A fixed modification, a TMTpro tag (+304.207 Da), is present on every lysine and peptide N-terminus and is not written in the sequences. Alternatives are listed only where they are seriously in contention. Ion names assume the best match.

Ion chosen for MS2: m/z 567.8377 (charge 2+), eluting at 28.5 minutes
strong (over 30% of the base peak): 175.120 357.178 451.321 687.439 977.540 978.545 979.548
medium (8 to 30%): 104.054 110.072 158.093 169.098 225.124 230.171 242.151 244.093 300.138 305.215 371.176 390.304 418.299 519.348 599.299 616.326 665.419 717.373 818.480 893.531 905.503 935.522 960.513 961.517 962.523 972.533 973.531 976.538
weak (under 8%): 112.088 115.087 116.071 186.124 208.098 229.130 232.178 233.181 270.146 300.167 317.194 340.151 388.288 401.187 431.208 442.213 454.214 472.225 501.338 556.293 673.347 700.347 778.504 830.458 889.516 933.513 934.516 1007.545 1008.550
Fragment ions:
- 104.054: immonium M
- 112.088: immonium R-NH3
- 158.093: y1-NH3
- 175.120: y1
- 229.130: y2-NH3
- 270.146: internal-TPA
- 300.138: internal-PAM
- 300.167: y3-NH3
- 305.215: cleaved tag
- 317.194: y3
- 371.176: internal-PAMA
- 390.304: a1
- 401.187: internal-TPAM
- 418.299: b1
- 431.208: y4-NH3
- 442.213: internal-PAMAA
- 501.338: b2-H2O
- 519.348: b2
- 599.299: y6-NH3
- 616.326: y6
- 687.439: b4
- 700.347: y7-NH3
- 717.373: y7
- 818.480: b5
- 889.516: b6
Suggested sequence: ITPAMAAR [near certain]
Calculated monoisotopic mass: 1133.6552 Da | Precursor mass error: +5.0 ppm | Bond coverage: 6 of 7 | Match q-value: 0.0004 | Organism: Mus musculus | Measured neutral mass: 1133.661 Da | Order not shown by the fragments: P3-A4

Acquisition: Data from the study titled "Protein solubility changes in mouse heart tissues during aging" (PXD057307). This one is from Mus musculus. Recorded for this sample: material: heart tissue; fraction: 40. Digestion was done with trypsin. Acquisition: HCD on Q Exactive HF.